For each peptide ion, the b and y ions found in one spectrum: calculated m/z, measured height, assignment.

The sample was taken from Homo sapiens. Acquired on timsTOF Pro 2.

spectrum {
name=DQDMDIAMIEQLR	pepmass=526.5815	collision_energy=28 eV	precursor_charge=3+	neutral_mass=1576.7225
545.304 | 1000 = y(4) / 658.388 | 450 = y(5) / 718.271 | 734 = b(6) / 860.466 | 844 = y(7) / 920.349 | 688 = b(8) / 1033.433 | 706 = b(9) / 1162.475 | 477 = b(10)
}

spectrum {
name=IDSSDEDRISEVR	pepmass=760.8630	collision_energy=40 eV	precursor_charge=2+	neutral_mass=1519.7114
274.187 | 784 = y(2) / 403.182 | 1000 = b(4) / 490.262 | 474 = y(4) / 603.346 | 516 = y(5) / 759.447 | 567 = y(6) / 918.380 | 711 = b(8) / 1118.496 | 587 = b(10) / 1247.539 | 711 = b(11)
1346.607 | 722 = b(12)
}

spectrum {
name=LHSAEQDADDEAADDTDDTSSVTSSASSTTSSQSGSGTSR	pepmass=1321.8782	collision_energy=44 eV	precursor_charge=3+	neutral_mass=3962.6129
852.385 | 204 = b(8) / 866.396 | 531 = y(9) / 887.906 | 1000 = y(19)++ / 931.422 | 235 = y(20)++ / 953.428 | 357 = y(10) / 967.412 | 857 = b(9) / 1054.476 | 357 = y(11) / 1082.975 | 653 = y(23)++
1248.526 | 745 = y(26)++ / 1329.588 | 459 = y(14) / 1361.540 | 847 = b(27)++ / 1675.737 | 479 = y(18)
}

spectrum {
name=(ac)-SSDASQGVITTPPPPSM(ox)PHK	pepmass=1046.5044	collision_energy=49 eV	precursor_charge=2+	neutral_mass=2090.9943
675.258 | 955 = b(7) / 712.345 | 449 = y(6) / 774.326 | 483 = b(8) / 809.397 | 730 = y(7) / 887.411 | 461 = b(9) / 906.450 | 259 = y(8) / 988.458 | 730 = b(10) / 1003.503 | 562 = y(9)
1104.551 | 1000 = y(10) / 1318.682 | 809 = y(12)
}